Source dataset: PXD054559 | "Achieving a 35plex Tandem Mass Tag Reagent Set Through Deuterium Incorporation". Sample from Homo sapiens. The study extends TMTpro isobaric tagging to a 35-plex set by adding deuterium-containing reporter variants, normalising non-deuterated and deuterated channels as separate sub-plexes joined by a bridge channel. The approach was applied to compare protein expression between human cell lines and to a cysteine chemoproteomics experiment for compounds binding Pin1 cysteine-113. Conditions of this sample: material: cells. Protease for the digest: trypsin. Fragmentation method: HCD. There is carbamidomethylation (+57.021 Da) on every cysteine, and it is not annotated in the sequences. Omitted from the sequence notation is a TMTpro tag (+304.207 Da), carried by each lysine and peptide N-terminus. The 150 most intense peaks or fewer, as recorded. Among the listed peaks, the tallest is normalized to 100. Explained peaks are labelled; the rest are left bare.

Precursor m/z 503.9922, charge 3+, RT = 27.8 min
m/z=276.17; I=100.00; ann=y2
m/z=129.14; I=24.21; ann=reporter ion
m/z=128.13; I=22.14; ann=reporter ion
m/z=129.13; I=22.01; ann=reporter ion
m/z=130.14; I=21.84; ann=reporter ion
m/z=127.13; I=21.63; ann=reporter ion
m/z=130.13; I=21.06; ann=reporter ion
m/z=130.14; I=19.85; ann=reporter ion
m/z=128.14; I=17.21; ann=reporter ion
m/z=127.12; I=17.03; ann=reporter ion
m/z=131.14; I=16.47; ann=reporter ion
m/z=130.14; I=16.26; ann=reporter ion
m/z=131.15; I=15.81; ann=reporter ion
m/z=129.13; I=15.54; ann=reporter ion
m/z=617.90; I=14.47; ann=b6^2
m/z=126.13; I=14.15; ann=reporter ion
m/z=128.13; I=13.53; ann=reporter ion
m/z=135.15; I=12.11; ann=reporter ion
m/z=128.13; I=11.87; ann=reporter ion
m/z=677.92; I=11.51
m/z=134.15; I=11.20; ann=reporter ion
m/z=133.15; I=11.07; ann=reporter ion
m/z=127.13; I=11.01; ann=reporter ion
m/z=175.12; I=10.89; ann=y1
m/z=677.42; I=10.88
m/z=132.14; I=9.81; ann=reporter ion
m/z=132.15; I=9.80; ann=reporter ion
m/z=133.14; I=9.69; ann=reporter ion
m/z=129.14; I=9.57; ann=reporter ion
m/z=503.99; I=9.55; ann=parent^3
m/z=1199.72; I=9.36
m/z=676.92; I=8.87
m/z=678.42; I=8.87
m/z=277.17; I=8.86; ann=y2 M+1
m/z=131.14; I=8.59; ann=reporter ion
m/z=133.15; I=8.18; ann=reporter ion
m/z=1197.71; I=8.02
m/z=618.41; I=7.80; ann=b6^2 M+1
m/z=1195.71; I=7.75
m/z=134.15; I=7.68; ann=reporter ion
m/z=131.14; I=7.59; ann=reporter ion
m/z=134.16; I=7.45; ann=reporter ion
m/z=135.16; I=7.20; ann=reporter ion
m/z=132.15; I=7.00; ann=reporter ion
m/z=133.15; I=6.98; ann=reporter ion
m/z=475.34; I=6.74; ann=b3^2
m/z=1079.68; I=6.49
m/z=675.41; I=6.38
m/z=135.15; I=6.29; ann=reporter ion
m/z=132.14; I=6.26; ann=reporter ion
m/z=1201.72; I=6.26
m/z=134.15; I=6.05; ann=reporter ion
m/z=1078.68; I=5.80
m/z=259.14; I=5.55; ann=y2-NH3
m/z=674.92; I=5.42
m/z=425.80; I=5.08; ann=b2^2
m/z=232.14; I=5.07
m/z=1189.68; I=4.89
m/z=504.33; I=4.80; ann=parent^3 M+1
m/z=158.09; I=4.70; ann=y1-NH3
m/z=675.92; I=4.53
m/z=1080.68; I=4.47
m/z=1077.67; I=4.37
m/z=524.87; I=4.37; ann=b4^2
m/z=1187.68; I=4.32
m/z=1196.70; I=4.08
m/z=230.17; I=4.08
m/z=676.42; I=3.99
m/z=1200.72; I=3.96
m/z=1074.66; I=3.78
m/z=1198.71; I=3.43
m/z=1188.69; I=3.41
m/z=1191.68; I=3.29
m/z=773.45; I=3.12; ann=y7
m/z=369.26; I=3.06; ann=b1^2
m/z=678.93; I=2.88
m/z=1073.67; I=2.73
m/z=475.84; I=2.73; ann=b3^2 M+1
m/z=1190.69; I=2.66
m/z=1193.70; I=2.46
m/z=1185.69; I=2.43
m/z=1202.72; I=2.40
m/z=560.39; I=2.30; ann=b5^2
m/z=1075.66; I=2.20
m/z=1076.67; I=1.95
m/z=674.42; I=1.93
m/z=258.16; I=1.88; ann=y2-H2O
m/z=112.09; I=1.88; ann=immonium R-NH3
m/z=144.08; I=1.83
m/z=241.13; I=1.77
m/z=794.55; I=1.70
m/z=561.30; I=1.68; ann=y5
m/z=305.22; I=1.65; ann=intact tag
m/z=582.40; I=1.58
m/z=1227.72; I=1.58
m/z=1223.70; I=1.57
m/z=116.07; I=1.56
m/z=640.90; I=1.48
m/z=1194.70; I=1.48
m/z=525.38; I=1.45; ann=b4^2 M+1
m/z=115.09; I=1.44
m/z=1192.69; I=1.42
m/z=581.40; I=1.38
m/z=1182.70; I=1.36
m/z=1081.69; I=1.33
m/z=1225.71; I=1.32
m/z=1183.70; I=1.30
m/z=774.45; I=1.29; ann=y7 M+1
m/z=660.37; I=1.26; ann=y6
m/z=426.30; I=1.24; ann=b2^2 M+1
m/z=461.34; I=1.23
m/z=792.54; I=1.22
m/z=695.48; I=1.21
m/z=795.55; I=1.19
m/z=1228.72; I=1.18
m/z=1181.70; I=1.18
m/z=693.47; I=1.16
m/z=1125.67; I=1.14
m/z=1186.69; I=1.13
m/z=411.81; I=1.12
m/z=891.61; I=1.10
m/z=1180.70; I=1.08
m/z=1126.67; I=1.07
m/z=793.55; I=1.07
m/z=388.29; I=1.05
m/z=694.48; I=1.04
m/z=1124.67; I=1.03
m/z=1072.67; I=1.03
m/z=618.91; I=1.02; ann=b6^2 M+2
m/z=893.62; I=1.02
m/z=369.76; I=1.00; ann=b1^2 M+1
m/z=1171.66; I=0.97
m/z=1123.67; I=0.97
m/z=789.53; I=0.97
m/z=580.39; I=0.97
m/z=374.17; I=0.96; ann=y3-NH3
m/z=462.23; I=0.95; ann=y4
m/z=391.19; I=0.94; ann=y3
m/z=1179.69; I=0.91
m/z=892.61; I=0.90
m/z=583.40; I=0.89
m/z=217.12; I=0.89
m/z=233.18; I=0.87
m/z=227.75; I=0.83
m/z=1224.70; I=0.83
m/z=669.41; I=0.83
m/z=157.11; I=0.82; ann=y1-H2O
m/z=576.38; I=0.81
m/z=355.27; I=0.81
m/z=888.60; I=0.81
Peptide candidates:
#1 KLVVADTR [very high, 99%]
Mods: only the fixed ones
Mass error: +0.8 ppm
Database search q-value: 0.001
From protein: Ubiquitin-like modifier-activating enzyme 1 (UBA1, P22314)
Organism: Homo sapiens
Order not fixed by the main ion series: none